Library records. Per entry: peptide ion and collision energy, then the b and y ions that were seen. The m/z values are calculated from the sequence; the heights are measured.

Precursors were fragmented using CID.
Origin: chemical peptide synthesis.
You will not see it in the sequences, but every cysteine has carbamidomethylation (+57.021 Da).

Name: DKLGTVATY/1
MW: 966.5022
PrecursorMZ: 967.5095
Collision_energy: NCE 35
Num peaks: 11
357.213 3 b3
414.235 6 b4
453.234 4 y4
515.282 12 b5
554.282 3 y5
611.304 3 y6
614.351 72 b6
685.388 81 b7
724.388 23 y7
786.436 100 b8
852.483 41 y8

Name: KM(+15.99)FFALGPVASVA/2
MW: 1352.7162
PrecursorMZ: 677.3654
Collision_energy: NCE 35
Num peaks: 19
276.155 3 y3
347.193 3 y4
423.206 3 b3
454.739 2 b8²⁺
504.273 7 b9²⁺
543.314 7 y6
570.274 18 b4
583.307 33 b11²⁺
600.335 33 y7
632.842 100 b12²⁺
641.312 35 b5
713.419 13 y8
754.396 45 b6
784.456 18 y9
811.417 12 b7
931.525 3 y10
1007.538 18 b9
1078.593 18 y11
1165.607 13 b11

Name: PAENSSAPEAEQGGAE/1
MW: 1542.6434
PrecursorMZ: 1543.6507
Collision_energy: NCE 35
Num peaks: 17
499.215 2 b5
590.242 2 y6
657.284 5 b7
661.279 3 y7
883.379 7 b9
887.374 100 y9
954.416 6 b10
958.411 16 y10
1045.443 5 y11
1083.459 12 b11
1132.475 4 y12
1211.517 13 b12
1246.518 5 y13
1268.539 4 b13
1325.560 5 b14
1375.561 5 y14
1396.598 20 b15

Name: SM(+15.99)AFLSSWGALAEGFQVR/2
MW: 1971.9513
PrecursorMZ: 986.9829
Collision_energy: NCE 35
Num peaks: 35
306.112 3 b3
402.246 15 y3
453.180 7 b4
524.283 2 y10²⁺
549.314 13 y4
566.264 16 b5
606.336 67 y5
617.322 8 y11²⁺
653.296 10 b6
704.354 5 y13²⁺
735.378 64 y6
740.328 8 b7
760.896 3 y14²⁺
806.416 93 y7
834.431 8 y15²⁺
869.949 8 y16²⁺
919.500 52 y8
926.408 21 b8
943.467 15 y17²⁺
990.537 5 y9
1047.558 100 y10
1054.466 13 b10
1167.550 25 b11
1233.637 46 y11
1238.587 21 b12
1320.670 43 y12
1367.630 23 b13
1407.702 52 y13
1424.651 5 b14
1520.786 21 y14
1571.720 13 b15
1667.854 5 y15
1699.778 5 b16
1738.891 3 y16
1798.847 10 b17

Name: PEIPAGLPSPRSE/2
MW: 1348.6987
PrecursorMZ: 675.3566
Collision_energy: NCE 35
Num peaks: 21
227.103 18 b2
340.187 23 b3
437.239 1 b4
457.241 1 y9²⁺
488.246 7 y4
505.767 8 y10²⁺
508.277 3 b5
558.314 3 b11²⁺
562.309 21 y11²⁺
565.298 8 b6
575.278 3 y5
601.830 10 b12²⁺
626.830 2 y12²⁺
775.435 2 b8
785.415 5 y7
842.437 10 y8
862.467 4 b9
913.474 4 y9
1010.527 100 y10
1123.611 5 y11
1202.653 1 b12

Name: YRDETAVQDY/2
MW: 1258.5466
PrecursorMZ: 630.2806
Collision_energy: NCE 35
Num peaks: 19
182.081 6 y1
297.108 30 y2
320.172 3 b2
368.667 1 b6²⁺
418.201 4 b7²⁺
425.167 41 y3
482.230 10 b8²⁺
524.235 15 y4
539.744 61 b9²⁺
548.749 3 y9²⁺
564.241 7 b4
595.272 9 y5
665.289 11 b5
696.320 3 y6
736.326 29 b6
835.394 100 b7
940.389 3 y8
963.453 59 b8
1078.480 16 b9

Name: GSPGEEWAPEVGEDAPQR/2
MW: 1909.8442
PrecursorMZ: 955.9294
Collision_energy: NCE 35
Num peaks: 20
400.230 6 y3
471.267 12 y4
557.220 2 b6
586.294 3 y5
715.337 3 y6
743.299 7 b7
772.358 23 y7
814.337 28 b8
871.427 6 y8
883.903 100 y16²⁺
1000.469 2 y9
1040.432 3 b10
1097.522 100 y10
1139.500 10 b11
1168.559 35 y11
1325.564 2 b13
1354.639 14 y12
1440.591 7 b14
1483.681 4 y13
1511.629 5 b15

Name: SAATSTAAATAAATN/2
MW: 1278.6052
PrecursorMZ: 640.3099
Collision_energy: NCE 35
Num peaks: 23
230.114 2 b3
234.108 9 y2
305.146 11 y3
331.161 4 b4
376.183 12 y4
418.193 3 b5
447.220 34 y5
519.241 7 b6
548.267 100 y6
590.278 20 b7
619.305 54 y7
661.315 26 b8
690.342 30 y8
732.352 81 b9
761.379 12 y9
833.400 40 b10
862.427 6 y10
904.437 20 b11
949.458 10 y11
975.474 23 b12
1046.511 15 b13
1050.506 4 y12
1147.559 20 b14

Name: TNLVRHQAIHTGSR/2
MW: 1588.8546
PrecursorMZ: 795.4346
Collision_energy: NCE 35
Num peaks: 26
262.151 6 y2
319.172 3 y3
329.182 15 b3
420.220 12 y4
425.238 3 b7²⁺
428.250 9 b4
517.299 12 b9²⁺
557.279 24 y5
584.352 41 b5
585.828 15 b10²⁺
631.347 12 y11²⁺
636.352 12 b11²⁺
664.863 15 b12²⁺
670.363 21 y6
687.889 9 y12²⁺
708.379 9 b13²⁺
721.410 12 b6
741.400 32 y7
744.911 9 y13²⁺
849.469 12 b7
869.459 21 y8
920.506 18 b8
1006.518 100 y9
1033.590 47 b9
1170.649 12 b10
1328.718 3 b12

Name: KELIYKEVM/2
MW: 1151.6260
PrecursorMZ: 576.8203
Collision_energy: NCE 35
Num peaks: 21
249.127 11 y2
253.636 4 y4²⁺
258.145 15 b2
371.229 15 b3
378.169 2 y3
388.239 2 b6²⁺
391.709 2 y6²⁺
448.252 1 y7²⁺
452.761 10 b7²⁺
484.313 35 b4
502.295 100 b8²⁺
506.264 17 y4
512.773 4 y8²⁺
647.376 35 b5
669.328 39 y5
775.471 19 b6
782.412 19 y6
895.496 35 y7
904.514 15 b7
1003.582 16 b8
1024.538 37 y8

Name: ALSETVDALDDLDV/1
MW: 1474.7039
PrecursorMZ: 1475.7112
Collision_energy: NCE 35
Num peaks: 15
601.319 6 b6
689.335 2 y6
716.346 10 b7
760.372 7 y7
787.383 13 b8
875.399 15 y8
900.467 26 b9
974.468 5 y9
1015.494 27 b10
1075.515 5 y10
1130.521 57 b11
1204.558 2 y11
1243.605 61 b12
1291.590 10 y12
1358.632 100 b13

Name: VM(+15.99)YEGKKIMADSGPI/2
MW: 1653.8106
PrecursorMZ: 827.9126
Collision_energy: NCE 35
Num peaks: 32
247.111 14 b2
286.176 7 y3
373.208 26 y4
410.174 22 b3
483.260 7 b8²⁺
488.235 17 y5
539.217 31 b4
558.808 3 y11²⁺
559.272 26 y6
596.238 9 b5
623.329 10 y12²⁺
641.812 100 b11²⁺
685.328 21 b12²⁺
690.313 48 y7
704.861 72 y13²⁺
713.839 48 b13²⁺
724.333 22 b6
762.365 76 b14²⁺
778.378 66 y14²⁺
803.397 19 y8
852.428 16 b7
931.492 53 y9
965.512 36 b8
1059.587 10 y10
1096.553 52 b9
1116.608 62 y11
1167.590 50 b10
1245.651 3 y12
1282.617 100 b11
1369.649 12 b12
1408.714 36 y13
1426.671 50 b13

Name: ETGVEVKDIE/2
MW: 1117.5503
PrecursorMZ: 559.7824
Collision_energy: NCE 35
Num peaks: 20
231.098 7 b2
261.145 4 y2
288.119 4 b3
376.171 2 y3
387.187 15 b4
429.714 39 b8²⁺
444.737 13 y8²⁺
486.256 35 b9²⁺
495.261 26 y9²⁺
504.266 67 y4
516.230 35 b5
603.335 52 y5
615.298 13 b6
732.377 100 y6
743.393 2 b7
831.446 2 y7
858.420 9 b8
888.467 26 y8
971.504 61 b9
989.515 17 y9

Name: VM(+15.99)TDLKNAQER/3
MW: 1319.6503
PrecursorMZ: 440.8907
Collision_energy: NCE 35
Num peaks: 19
175.119 2 y1
247.111 16 b2
304.162 3 y2
309.154 3 y5²⁺
348.159 2 b3
352.686 2 b6²⁺
373.201 5 y6²⁺
409.707 2 b7²⁺
429.743 100 y7²⁺
432.220 8 y3
445.226 4 b8²⁺
463.186 22 b4
487.257 9 y8²⁺
503.257 7 y4
537.781 88 y9²⁺
576.270 4 b5
611.298 28 y10²⁺
617.300 19 y5
704.365 2 b6